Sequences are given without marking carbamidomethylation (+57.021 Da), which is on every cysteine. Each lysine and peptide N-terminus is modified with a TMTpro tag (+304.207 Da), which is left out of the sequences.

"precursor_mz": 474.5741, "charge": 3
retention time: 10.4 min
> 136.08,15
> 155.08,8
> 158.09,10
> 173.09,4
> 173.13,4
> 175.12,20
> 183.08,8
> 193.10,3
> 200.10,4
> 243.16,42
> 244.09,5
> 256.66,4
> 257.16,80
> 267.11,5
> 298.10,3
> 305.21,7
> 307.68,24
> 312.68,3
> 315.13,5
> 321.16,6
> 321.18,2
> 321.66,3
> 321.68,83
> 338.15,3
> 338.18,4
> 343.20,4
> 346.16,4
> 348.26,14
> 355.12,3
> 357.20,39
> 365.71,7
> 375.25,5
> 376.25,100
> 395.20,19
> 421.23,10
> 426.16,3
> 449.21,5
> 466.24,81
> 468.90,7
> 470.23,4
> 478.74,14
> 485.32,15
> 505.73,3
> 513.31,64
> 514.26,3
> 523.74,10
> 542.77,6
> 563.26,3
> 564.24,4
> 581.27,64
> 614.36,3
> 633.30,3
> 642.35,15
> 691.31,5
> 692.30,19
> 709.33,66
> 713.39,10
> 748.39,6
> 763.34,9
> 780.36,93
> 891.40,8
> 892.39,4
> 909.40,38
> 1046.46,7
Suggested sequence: AHEAQDAGYR 0.99
PTMs: only the fixed ones | Chemical formula: C54[13C]7H93N17[15N]2O20 | Precursor mass error: -1.1 ppm | Explained intensity: 88% | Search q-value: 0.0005 | Precursor neutral mass: 1420.700 Da | Stretches of unproven order: none
Fragment matches: 136.08 [Y immonium], 158.09 [y1-17], 175.12 [y1], 200.10 [internal-AQ], 244.09 [internal-QD], 257.16 [b2^2], 267.11 [internal-HE], 305.21 [whole tag], 312.68 [b3-18^2], 315.13 [internal-AQD], 321.16 [y2-17], 321.68 [b3^2], 338.15 [internal-HEA], 338.18 [y2], 346.16 [y6-18^2], 348.26 [a1], 357.20 [b4^2], 376.25 [b1], 395.20 [y3], 421.23 [b5^2], 449.21 [y4-17], 466.24 [y4], 468.90 [precursor-17^3], 470.23 [b6-17^2], 478.74 [b6^2], 485.32 [a2], 513.31 [b2], 514.26 [b7^2], 523.74 [y9^2], 542.77 [b8^2], 563.26 [y5-18], 564.24 [y5-17], 581.27 [y5], 614.36 [a3], 642.35 [b3], 691.31 [y6-18], 692.30 [y6-17], 709.33 [y6], 713.39 [b4], 763.34 [y7-17], 780.36 [y7], 891.40 [y8-18], 892.39 [y8-17], 909.40 [y8], 1046.46 [y9]

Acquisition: Organism(s): Mus musculus. Experimental condition: extract: streptavidin-enriched biotinylated proteins; fraction: fraction 9. The sample was digested using trypsin. Precursor fragmentation: HCD.